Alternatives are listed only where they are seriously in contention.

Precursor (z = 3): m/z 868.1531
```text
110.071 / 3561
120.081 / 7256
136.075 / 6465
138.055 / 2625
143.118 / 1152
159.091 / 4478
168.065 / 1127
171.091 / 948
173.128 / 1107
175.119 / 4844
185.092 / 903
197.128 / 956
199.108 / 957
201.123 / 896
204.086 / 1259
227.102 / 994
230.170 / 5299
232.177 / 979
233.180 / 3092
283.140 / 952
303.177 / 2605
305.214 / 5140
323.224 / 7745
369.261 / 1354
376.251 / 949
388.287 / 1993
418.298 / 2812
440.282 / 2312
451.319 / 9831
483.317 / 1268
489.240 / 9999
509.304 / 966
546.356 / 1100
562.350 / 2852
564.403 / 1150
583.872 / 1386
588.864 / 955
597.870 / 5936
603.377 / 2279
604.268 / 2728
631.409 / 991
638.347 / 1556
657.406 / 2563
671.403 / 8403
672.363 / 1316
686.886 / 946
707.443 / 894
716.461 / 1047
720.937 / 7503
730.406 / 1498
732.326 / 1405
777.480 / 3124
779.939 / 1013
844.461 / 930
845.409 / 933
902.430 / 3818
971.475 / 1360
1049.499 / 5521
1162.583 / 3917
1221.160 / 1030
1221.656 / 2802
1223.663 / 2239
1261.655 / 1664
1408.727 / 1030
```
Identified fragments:
  175.12 y1
  303.18 y2
  489.24 y4
  604.27 y5
  732.33 y6
  845.41 y7
  902.43 y8
  1049.50 y9
  1162.58 y10
  1261.66 y11
  1408.73 y12
  369.26 b1++
  483.32 b3++
  562.35 b5++
  597.87 b6++
  671.40 b7++
  720.94 b8++
  777.48 b9++
  588.86 b6-H2O++
  120.08 imm(F)
  305.21 whole tag
First choice: [+304.2071]-K[+304.2071]VEGTAFVIFGIQDGEQR
Reliability: 99%
PTMs: a TMTpro tag on the N-terminus and a TMTpro tag on K1 | Molecular formula: C105[13C]14H190N26[15N]4O34 | Precursor mass error: -1.4 ppm | Cleavages seen: 14 of 17 | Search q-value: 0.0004 | Protein: Complement C3 (C3, P01024) | Protein positions: 264-281 | Precursor neutral mass: 2601.437 Da | Residues the ladder does not order: V2-E3, G4-T5, G15-E16

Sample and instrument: The sample is from Homo sapiens. Proteins were digested with trypsin. Fragmentation: HCD; instrument: Orbitrap Exploris 480.